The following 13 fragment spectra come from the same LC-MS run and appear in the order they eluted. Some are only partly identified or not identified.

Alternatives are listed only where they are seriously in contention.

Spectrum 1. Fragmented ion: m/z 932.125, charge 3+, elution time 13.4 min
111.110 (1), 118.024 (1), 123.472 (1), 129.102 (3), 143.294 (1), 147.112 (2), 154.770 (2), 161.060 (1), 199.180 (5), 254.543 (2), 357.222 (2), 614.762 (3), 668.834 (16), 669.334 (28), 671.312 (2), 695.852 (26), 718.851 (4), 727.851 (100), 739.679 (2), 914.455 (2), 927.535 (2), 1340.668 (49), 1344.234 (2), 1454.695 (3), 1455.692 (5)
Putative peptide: KNVLTHC[+71.0371]DQMVNMYQDILTELSK (60%)
Fragment assignments: 129.102 y1-H2O; 147.112 y1; 718.851 b12-H2O²⁺; 727.851 b12²⁺; 1340.668 b11; 1454.695 b12; 1455.692 b12 M+1

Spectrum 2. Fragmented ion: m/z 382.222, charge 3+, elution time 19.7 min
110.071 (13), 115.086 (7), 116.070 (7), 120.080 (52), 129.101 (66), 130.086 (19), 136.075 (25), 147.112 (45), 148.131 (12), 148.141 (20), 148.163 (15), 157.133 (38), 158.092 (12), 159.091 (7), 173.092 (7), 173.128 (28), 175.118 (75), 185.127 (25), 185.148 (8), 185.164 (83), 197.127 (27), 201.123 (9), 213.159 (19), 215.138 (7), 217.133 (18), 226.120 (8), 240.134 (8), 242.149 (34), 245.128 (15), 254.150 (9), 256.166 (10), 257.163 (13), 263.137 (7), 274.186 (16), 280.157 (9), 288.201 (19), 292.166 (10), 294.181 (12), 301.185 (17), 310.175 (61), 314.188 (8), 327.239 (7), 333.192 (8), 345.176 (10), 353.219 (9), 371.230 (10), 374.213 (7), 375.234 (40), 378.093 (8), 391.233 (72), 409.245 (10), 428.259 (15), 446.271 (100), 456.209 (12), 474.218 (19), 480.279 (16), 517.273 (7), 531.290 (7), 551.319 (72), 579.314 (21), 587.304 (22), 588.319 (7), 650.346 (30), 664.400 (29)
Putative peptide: no peptide assigned

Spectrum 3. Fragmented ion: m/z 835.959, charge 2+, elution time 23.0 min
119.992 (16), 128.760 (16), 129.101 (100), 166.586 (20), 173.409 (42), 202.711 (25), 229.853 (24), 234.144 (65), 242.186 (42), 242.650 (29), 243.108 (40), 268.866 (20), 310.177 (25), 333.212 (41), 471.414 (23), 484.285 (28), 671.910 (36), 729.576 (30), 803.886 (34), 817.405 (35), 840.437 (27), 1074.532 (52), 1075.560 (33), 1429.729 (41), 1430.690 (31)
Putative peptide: LKNQIQDQEQLVSK (90%)
Calculated monoisotopic mass: 1669.8999 Da
Intensity explained: 42%
Backbone bonds with an ion: 5 of 13
Fragment assignments: 129.101 y1-H2O; 234.144 y2; 242.186 b2; 333.212 y3; 484.285 b4; 1074.532 y9; 1429.729 y12

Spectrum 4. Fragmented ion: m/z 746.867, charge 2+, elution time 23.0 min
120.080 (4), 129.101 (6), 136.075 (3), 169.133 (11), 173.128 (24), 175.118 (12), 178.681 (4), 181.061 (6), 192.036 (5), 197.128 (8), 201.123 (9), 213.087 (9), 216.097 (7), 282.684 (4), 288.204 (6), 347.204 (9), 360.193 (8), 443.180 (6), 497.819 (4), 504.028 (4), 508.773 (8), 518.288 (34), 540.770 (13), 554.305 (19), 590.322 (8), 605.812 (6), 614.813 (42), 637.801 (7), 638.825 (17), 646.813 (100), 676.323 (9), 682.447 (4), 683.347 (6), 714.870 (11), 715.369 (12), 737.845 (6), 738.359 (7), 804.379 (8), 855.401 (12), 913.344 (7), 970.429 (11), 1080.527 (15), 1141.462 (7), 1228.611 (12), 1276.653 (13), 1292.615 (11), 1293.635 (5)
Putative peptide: SLPDTELM(+15.99)KDTAR (90%)
Calculated monoisotopic mass: 1491.7239 Da
Intensity explained: 54%
Backbone bonds with an ion: 5 of 12
Fragment assignments: 173.128 a2; 175.118 y1; 201.123 b2; 347.204 y3; 443.180 internal PDTE; 508.773 y9-CH4SO²⁺; 540.770 y9²⁺; 590.322 y5; 614.813 y11-CH4SO²⁺; 637.801 y11-H2O²⁺; 646.813 y11²⁺; 714.870 precursor-CH4SO²⁺; 715.369 precursor-CH4SO²⁺ M+1; 738.359 precursor-NH3²⁺; 1080.527 y9; 1228.611 y11-CH4SO; 1292.615 y11

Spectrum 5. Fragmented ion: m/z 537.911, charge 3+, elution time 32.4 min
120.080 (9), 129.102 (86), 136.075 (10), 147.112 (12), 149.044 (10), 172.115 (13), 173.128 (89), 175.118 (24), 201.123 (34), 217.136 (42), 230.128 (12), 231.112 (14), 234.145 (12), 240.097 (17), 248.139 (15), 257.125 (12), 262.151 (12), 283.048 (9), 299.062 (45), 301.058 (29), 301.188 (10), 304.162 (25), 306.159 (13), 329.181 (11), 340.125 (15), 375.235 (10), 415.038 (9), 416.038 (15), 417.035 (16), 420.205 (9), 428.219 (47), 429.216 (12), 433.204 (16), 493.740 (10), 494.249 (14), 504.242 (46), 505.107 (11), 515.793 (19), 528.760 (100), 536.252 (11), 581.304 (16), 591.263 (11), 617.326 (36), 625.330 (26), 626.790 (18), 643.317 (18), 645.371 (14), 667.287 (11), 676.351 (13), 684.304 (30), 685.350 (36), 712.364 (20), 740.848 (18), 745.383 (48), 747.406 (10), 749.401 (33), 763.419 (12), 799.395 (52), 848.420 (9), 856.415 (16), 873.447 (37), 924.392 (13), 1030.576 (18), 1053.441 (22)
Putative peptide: MLDAKEQEMTEMR (90%)
Calculated monoisotopic mass: 1610.7102 Da
Intensity explained: 15%
Backbone bonds with an ion: 10 of 12
Fragment assignments: 175.118 y1; 217.136 a2; 306.159 y2; 536.252 y4; 591.263 y9²⁺; 626.790 y10²⁺; 667.287 y5; 684.304 y11²⁺; 740.848 y12²⁺; 924.392 y7; 1053.441 y8
Probable second peptide in the scan: SLQQLAEER, 2+, precursor 537.28. Ions: 201.123 b2; 304.162 y2; 329.181 b3; 433.204 y3; 504.242 y4; 617.326 y5; 745.383 y6; 873.447 y7

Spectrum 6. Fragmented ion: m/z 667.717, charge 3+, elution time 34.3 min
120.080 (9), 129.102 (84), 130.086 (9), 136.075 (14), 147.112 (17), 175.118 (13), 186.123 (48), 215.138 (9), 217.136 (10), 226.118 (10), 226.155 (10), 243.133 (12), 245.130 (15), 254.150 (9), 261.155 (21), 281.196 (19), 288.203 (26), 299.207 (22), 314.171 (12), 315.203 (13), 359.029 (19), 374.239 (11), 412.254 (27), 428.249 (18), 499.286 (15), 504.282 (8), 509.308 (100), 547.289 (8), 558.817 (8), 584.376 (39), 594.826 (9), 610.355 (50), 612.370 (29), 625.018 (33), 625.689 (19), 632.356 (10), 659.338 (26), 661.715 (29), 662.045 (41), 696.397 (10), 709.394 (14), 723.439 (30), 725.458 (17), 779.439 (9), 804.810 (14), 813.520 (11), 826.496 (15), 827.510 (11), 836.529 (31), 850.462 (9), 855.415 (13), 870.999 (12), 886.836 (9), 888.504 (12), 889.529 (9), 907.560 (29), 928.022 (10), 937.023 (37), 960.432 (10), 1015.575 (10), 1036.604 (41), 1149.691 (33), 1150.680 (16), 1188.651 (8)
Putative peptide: KPGVIDKFTSDTKPIINK (99%)
Calculated monoisotopic mass: 2000.1306 Da
Intensity explained: 40%
Backbone bonds with an ion: 11 of 17
Fragment assignments: 120.080 F immonium; 129.102 y1-H2O; 130.086 y1-NH3; 147.112 y1; 226.155 b2; 254.150 internal PGV; 261.155 y2; 374.239 y3; 499.286 y9-H2O²⁺; 504.282 internal IDKF; 558.817 y10²⁺; 584.376 y5; 610.355 b6; 625.018 y17³⁺; 632.356 y11²⁺; 661.715 precursor-H2O³⁺; 662.045 precursor-NH3³⁺; 696.397 y12²⁺; 709.394 b13²⁺; 813.520 y7; 870.999 b16²⁺; 888.504 y16²⁺; 928.022 b17²⁺; 937.023 y17²⁺; 1015.575 y9
Probable second peptide in the scan: GKLEAIITPPPAK, 2+, precursor 667.91. Ions: 186.123 b2; 299.207 b3; 315.203 y3; 412.254 y4; 428.249 b4; 509.308 y5; 612.370 b6; 723.439 y7; 725.458 b7; 836.529 y8; 907.560 y9; 1036.604 y10; 1149.691 y11

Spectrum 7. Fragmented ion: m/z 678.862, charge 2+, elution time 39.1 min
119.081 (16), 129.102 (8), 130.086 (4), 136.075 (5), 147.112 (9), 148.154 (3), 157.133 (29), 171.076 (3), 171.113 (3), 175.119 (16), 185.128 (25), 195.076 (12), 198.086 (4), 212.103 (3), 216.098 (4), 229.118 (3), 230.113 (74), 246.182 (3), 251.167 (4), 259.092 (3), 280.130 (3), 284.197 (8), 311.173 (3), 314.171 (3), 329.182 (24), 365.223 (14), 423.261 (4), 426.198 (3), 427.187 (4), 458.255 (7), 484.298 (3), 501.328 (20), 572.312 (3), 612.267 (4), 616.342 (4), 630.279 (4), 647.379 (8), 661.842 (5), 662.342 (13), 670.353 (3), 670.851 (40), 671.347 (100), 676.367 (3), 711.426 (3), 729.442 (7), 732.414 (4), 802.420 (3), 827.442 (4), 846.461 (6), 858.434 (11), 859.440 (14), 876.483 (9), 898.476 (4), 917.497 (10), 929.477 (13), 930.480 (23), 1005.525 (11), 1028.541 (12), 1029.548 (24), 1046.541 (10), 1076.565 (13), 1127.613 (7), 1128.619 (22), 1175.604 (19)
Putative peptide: TQVVAGTNYYIK (99%)
Calculated monoisotopic mass: 1355.7085 Da
Intensity explained: 24%
Backbone bonds with an ion: 6 of 11
Fragment assignments: 129.102 y1-H2O; 130.086 y1-NH3; 136.075 Y immonium; 147.112 y1; 212.103 b2-H2O; 230.113 b2; 311.173 b3-H2O; 329.182 b3; 423.261 y3; 670.353 precursor-NH3²⁺; 858.434 y7; 929.477 y8; 1028.541 y9; 1127.613 y10

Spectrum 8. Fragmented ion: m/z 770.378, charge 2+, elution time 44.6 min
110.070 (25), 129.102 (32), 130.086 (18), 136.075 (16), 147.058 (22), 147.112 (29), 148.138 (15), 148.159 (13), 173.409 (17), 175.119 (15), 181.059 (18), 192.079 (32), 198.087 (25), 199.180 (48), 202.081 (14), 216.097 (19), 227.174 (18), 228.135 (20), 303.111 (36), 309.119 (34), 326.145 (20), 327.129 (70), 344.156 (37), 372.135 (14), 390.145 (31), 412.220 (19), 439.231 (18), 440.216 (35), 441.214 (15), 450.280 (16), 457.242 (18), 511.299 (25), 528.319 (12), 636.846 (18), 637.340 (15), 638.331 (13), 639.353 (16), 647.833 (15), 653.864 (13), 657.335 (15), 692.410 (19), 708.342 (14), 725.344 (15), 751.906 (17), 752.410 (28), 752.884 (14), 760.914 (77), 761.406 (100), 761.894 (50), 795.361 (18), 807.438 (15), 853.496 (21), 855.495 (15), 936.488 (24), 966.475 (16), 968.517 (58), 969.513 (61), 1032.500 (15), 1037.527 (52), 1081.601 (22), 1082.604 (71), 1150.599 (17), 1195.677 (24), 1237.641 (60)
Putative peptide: C[+71.0371]QSLTEDLEFRK (90%)
Fragment assignments: 129.102 y1-H2O; 130.086 y1-NH3; 147.058 a1; 147.112 y1; 303.111 b2; 372.135 b3-H2O; 390.145 b3; 450.280 y3; 692.410 y5; 807.438 y6; 936.488 y7; 1037.527 y8; 1150.599 y9; 1237.641 y10
Probable second peptide in the scan: QSQLIDTLQHQVK, 2+, precursor 769.42. Ions: 216.097 b2; 344.156 b3; 457.242 b4; 511.299 y4; 639.353 y5; 968.517 y8; 1081.601 y9

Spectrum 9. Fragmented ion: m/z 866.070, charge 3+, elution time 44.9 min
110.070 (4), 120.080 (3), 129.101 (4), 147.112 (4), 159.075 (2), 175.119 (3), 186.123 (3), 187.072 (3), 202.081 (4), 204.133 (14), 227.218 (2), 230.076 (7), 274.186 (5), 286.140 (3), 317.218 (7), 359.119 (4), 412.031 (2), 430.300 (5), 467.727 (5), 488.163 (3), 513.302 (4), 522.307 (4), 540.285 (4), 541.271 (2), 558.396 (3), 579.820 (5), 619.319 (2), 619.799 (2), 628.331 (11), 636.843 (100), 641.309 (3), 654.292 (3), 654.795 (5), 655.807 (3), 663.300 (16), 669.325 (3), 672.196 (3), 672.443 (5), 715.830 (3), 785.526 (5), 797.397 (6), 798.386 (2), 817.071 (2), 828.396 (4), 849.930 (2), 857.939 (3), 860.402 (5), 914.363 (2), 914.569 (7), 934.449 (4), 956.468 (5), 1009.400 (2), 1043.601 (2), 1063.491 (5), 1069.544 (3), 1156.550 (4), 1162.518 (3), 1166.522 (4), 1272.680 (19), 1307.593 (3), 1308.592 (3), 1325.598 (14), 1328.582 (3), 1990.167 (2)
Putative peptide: DAVGQPPRETDFMAFHQEHEVR (99%)
Calculated monoisotopic mass: 2595.1925 Da
Intensity explained: 17%
Backbone bonds with an ion: 11 of 21
Fragment assignments: 110.070 H immonium; 120.080 F immonium; 159.075 a2; 175.119 y1; 187.072 b2; 274.186 y2; 286.140 b3; 467.727 y7²⁺; 540.285 y4; 541.271 y8²⁺; 669.325 y5; 715.830 y11²⁺; 797.397 y6; 860.402 precursor-NH3³⁺; 934.449 y7; 1063.491 y17²⁺; 1166.522 b11

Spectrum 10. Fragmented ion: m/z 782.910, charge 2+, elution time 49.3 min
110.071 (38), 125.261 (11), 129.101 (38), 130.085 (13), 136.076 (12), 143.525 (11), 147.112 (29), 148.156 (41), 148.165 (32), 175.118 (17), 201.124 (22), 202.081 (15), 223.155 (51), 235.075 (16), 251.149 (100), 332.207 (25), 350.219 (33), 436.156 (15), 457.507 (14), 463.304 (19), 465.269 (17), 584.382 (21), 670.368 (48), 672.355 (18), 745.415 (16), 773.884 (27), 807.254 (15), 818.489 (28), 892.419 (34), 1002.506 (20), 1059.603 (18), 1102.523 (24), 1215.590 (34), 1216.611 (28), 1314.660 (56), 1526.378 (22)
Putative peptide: HLVLESSEPPFGPR (90%)
Calculated monoisotopic mass: 1563.8045 Da
Intensity explained: 46%
Backbone bonds with an ion: 5 of 13
Fragment assignments: 110.071 H immonium; 175.118 y1; 223.155 a2; 251.149 b2; 332.207 b3-H2O; 350.219 b3; 463.304 b4; 670.368 y6; 1102.523 y10; 1215.590 y11; 1314.660 y12

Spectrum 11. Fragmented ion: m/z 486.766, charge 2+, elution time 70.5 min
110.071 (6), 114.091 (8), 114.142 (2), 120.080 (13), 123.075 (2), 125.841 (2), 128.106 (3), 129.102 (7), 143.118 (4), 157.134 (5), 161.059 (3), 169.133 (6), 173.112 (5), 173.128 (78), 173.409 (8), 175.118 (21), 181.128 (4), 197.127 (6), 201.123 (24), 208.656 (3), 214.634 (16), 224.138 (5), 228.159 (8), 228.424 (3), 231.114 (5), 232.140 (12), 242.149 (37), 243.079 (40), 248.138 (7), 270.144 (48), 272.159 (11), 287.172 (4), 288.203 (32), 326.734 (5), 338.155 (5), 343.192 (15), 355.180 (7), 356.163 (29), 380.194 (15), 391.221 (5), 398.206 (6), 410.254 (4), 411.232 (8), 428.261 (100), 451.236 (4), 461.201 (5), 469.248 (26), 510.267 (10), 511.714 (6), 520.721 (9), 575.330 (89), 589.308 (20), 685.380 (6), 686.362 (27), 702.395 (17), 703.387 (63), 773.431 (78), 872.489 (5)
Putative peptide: TAPQC[+71.0371]LLR (80%)
Fragment assignments: 175.118 y1; 242.149 a3; 270.144 b3; 288.203 y2; 380.194 b4-H2O; 398.206 b4; 575.330 y4; 686.362 y5-NH3; 703.387 y5

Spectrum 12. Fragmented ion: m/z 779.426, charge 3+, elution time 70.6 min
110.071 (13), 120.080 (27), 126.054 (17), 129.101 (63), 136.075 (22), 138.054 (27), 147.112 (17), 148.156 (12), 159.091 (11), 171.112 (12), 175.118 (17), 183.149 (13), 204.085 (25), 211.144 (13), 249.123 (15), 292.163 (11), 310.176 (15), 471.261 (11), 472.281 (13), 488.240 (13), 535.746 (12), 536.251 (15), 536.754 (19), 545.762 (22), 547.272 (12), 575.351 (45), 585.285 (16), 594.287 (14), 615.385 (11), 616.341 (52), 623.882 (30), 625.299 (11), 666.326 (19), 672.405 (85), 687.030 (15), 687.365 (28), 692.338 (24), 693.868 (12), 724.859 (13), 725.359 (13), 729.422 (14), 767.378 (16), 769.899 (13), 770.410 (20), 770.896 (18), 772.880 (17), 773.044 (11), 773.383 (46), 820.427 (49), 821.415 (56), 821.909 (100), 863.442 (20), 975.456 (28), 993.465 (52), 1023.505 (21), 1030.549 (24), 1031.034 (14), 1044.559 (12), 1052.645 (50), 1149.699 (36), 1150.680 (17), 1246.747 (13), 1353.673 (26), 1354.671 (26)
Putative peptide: SPSDPSHVSVPPPPLLLPAATTR (90%)
Calculated monoisotopic mass: 2335.2536 Da
Intensity explained: 34%
Backbone bonds with an ion: 7 of 22
Fragment assignments: 110.071 H immonium; 175.118 y1; 292.163 internal PPP; 536.754 b11-H2O²⁺; 545.762 b11²⁺; 575.351 y11²⁺; 585.285 b12-H2O²⁺; 594.287 b12²⁺; 615.385 internal PPPPLL; 616.341 y6; 623.882 y12²⁺; 672.405 y13²⁺; 729.422 y7; 975.456 b10-H2O; 993.465 b10; 1052.645 y10; 1149.699 y11; 1246.747 y12

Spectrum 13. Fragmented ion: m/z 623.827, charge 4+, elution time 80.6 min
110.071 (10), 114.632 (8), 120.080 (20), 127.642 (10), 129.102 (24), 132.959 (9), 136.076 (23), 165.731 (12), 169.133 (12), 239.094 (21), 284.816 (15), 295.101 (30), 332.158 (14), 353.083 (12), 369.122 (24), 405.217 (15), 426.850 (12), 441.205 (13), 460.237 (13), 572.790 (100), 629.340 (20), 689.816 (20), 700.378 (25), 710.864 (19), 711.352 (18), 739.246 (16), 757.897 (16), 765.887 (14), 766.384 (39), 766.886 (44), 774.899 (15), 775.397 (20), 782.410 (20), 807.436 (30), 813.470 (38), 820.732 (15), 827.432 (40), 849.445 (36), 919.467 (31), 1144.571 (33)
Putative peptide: IKESLELMQYLPQHTIETYR (90%)
Calculated monoisotopic mass: 2491.2781 Da
Intensity explained: 53%
Backbone bonds with an ion: 8 of 19
Fragment assignments: 110.071 H immonium; 136.076 Y immonium; 405.217 internal QYL; 460.237 y7²⁺; 572.790 y9²⁺; 629.340 y10²⁺; 700.378 b6; 710.864 y11²⁺; 765.887 y12-H2O²⁺; 766.384 y12-NH3²⁺; 766.886 y12-NH3²⁺ M+1; 774.899 y12²⁺; 775.397 y12²⁺ M+1; 782.410 y6; 813.470 b7; 919.467 y7; 1144.571 y9

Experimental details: Sampled organism(s): Homo sapiens. The sample: strain: HaCaT; material: keratinocyte cell lysate; medium: DMEM with 10% fetal bovine serum. The proteins had been digested by trypsin. Instrument and fragmentation method: Orbitrap Fusion, HCD.